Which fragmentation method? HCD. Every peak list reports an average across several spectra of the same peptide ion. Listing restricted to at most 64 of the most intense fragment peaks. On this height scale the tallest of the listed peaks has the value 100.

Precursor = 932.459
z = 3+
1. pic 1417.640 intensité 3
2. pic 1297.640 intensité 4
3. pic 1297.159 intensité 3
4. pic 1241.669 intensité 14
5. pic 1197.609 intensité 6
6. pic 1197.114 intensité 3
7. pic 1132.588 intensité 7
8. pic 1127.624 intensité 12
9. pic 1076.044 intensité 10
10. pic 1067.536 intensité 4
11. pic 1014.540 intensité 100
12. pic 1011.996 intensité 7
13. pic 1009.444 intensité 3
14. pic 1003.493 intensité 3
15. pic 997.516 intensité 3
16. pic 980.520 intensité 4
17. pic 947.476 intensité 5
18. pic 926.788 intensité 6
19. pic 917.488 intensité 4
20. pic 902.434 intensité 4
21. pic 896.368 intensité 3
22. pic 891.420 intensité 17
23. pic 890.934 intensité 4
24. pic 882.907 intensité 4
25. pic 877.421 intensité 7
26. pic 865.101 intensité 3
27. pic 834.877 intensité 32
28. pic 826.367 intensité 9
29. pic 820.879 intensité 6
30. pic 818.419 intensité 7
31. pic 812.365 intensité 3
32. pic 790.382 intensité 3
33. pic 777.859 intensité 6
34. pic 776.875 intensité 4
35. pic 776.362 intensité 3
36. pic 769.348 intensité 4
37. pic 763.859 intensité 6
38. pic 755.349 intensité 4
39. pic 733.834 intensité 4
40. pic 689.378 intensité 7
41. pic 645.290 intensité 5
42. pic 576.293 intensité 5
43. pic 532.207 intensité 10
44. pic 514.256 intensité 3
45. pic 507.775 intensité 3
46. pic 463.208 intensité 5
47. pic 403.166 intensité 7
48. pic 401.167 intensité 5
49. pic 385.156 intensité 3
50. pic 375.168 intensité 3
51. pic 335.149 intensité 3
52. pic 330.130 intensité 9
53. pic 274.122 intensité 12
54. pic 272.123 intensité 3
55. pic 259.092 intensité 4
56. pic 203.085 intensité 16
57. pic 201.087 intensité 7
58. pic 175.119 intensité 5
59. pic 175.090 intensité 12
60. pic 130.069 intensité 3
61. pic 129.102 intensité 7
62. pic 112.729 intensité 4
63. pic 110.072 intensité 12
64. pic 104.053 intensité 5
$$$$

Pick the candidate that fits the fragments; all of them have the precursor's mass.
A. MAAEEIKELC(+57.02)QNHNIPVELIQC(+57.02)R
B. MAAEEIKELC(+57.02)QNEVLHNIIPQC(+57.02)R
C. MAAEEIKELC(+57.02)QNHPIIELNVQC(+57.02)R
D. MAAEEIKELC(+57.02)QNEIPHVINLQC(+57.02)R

A fits best.

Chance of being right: 99%
Annotated peaks: 175.119 (y1+); 335.149 (y2+); 463.208 (y3+); 576.293 (y4+); 689.378 (y5+); 818.419 (y6+); 917.488 (y7+); 1014.540 (y8+); 507.775 (y8++); 1127.624 (y9+); 1241.669 (y10+); 890.934 (y14++); 947.476 (y15++); 1011.996 (y16++); 1076.044 (y17++); 1132.588 (y18++); 1197.114 (y19++); 1297.159 (y21++); 865.101 (y21+++); 203.085 (b2+); 274.122 (b3+); 403.166 (b4+); 532.207 (b5+); 645.290 (b6+); 902.434 (b8+); 1417.640 (b12+); 777.859 (b13++); 834.877 (b14++); 891.420 (b15++); 1003.493 (y16-NH3++); 1067.536 (y17-NH3++); 385.156 (b4-H2O+); 769.348 (b13-NH3++); 826.367 (b14-NH3++); 882.907 (b15-NH3++); 175.090 (a2+); 375.168 (a4+); 926.788 (p-NH3+++); 201.087 (AE internal); 259.092 (EE internal); 272.123 (AAE internal); 330.130 (AEE internal); 401.167 (AAEE internal); 104.053 (Imm-M); 110.072 (Imm-H); 1197.609 (y19++ 13C); 1297.640 (y21++ 13C)